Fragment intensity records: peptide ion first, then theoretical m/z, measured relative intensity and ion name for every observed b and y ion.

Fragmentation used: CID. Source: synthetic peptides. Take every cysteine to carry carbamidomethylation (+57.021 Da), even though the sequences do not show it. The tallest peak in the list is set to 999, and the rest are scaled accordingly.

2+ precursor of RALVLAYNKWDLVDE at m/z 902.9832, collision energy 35
263.087 6 [y2]
341.230 32 [b3]
362.156 10 [y3]
394.245 2 [b7++]
440.298 152 [b4]
451.266 5 [b8++]
475.240 22 [y4]
515.314 32 [b9++]
553.382 254 [b5]
590.267 23 [y5]
591.277 10 [y9++]
608.353 93 [b10++]
624.419 361 [b6]
665.867 158 [b11++]
683.338 8 [y11++]
722.409 130 [b12++]
771.943 351 [b13++]
776.346 45 [y6]
787.482 360 [b7]
789.414 43 [y13++]
829.457 999 [b14++]
901.525 1 [b8]
904.441 2 [y7]
1018.484 65 [y8]
1029.620 291 [b9]
1181.547 45 [y9]
1215.700 129 [b10]
1252.584 41 [y10]
1330.727 124 [b11]
1365.668 25 [y11]
1443.811 16 [b12]
1464.737 3 [y12]
1542.879 3 [b13]
1577.821 3 [y13]
1648.858 4 [y14]
1657.906 1 [b14]

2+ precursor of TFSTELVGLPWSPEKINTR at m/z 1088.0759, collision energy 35
336.155 1 [b3]
390.210 14 [y3]
437.203 2 [b4]
503.294 17 [y4]
566.246 12 [b5]
614.328 18 [y10++]
631.389 57 [y5]
670.870 13 [y11++]
679.330 37 [b6]
699.380 21 [y12++]
760.431 31 [y6]
778.398 15 [b7]
805.457 30 [y14++]
835.420 27 [b8]
857.484 126 [y7]
893.475 9 [b16++]
920.502 55 [y16++]
944.516 91 [y8]
948.504 54 [b9]
950.496 10 [b17++]
1037.552 24 [y18++]
1045.556 28 [b10]
1130.595 31 [y9]
1227.648 999 [y10]
1231.636 9 [b11]
1318.668 12 [b12]
1340.732 78 [y11]
1397.754 319 [y12]
1415.721 4 [b13]
1496.822 87 [y13]
1544.763 5 [b14]
1609.906 24 [y14]
1672.858 1 [b15]
1738.949 4 [y15]
1785.942 19 [b16]
1839.996 1 [y16]
1899.985 5 [b17]
1927.028 1 [y17]

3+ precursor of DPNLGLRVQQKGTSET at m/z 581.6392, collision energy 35
213.087 41 [b2]
249.108 3 [y2]
327.130 108 [b3]
336.140 3 [y3]
375.685 9 [y7++]
383.714 26 [b7++]
433.248 14 [b8++]
437.188 4 [y4]
439.714 27 [y8++]
440.214 228 [b4]
489.249 21 [y9++]
494.209 8 [y5]
497.235 60 [b5]
497.277 60 [b9++]
561.307 48 [b10++]
567.299 105 [y10++]
610.320 22 [b6]
622.304 15 [y6]
623.841 122 [y11++]
625.354 11 [b11++]
652.352 999 [y12++]
704.389 25 [b13++]
708.894 226 [y13++]
747.905 37 [b14++]
750.363 30 [y7]
765.915 311 [y14++]
766.421 311 [b7]
812.426 184 [b15++]
814.442 6 [y15++]
865.489 7 [b8]
878.421 11 [y8]
977.490 13 [y9]
993.548 6 [b9]
1121.606 5 [b10]
1407.770 1 [b13]